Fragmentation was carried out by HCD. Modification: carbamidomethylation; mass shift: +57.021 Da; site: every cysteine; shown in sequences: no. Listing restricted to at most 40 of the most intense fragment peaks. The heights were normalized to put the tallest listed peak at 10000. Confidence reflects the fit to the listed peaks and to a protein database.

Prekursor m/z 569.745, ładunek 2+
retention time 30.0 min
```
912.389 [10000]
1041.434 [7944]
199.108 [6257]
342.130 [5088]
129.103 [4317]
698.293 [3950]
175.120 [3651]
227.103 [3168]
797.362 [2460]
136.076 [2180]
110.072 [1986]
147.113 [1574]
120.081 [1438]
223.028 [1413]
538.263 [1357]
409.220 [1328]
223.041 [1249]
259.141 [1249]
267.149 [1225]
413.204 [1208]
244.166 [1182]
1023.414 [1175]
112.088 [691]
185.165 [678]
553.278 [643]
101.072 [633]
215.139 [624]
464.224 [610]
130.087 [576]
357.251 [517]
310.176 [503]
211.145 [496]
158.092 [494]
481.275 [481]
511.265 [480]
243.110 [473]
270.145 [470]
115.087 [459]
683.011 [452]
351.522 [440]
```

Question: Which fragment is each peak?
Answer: 175.120 [y1]; 409.220 [y3]; 538.263 [y4]; 698.293 [y5]; 797.362 [y6]; 912.389 [y7]; 1041.434 [y8]; 227.103 [b2]; 342.130 [b3]; 158.092 [y1-NH3]; 1023.414 [y8-H2O]; 199.108 [a2]; 112.088 [Imm-R-NH3]; 136.076 [Imm-Y]

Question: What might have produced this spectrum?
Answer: PEDVCEAYR
Probability: 0.99
Runners-up: n/a